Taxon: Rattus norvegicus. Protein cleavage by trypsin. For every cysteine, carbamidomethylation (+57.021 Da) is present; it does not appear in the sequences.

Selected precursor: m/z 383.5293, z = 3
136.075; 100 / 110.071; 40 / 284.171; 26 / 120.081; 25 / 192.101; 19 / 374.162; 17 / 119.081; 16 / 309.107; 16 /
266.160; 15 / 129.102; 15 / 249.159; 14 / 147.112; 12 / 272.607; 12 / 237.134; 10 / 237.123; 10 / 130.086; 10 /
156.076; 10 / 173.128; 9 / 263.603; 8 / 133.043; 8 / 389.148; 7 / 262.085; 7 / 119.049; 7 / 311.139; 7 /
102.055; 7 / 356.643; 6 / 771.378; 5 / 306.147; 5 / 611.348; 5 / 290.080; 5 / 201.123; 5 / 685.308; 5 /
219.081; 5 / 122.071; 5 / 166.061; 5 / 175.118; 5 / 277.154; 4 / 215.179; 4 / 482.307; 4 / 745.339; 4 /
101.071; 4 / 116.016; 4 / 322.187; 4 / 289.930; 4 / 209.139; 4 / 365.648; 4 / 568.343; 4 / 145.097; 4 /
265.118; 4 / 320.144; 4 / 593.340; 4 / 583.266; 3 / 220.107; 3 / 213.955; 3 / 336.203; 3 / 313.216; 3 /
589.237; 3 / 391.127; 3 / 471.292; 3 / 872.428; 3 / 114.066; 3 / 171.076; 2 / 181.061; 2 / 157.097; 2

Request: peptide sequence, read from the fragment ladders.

For precursor m/z 383.5293 and charge 3+: neutral mass 1147.566 Da.

From the C-terminus, the y series, with water plus one proton (19.018) as its origin:
y1 147.112: +128.094 = K
y2 284.171: +137.059 = H
y4 482.307: +198.136 = a mass that would fit V + V
y5 611.348: +129.041 = E
y6 771.378: +160.030 = C(+57.02)
y7 872.428: +101.050 = T
End of the y ladder to MH+: 276.15 = a mass that would fit L/I + Y

These steps get as far as (276.15 Da)TCE(198.136 Da)HK, leaving the gaps open.

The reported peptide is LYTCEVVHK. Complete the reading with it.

LY accounts for the 276.15 gap (calc. 276.147).
VV accounts for the 198.136 gap (calc. 198.137).
Whole peptide: calculated 1147.570 Da, measured 1147.566.

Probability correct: 99%
What each peak is: 136.075 -> imm. Y | 110.071 -> imm. H | 284.171 -> y2 | 266.160 -> y2-H2O | 129.102 -> y1-H2O | 249.159 -> a2 | 147.112 -> y1 | 130.086 -> y1-NH3 | 133.043 -> imm. C(cam) | 389.148 -> internal-CEV | 102.055 -> imm. E | 771.378 -> y6 | 611.348 -> y5 | 277.154 -> b2 | 482.307 -> y4 | 593.340 -> y5-H2O | 336.203 -> internal-VVH | 391.127 -> internal-TCE | 872.428 -> y7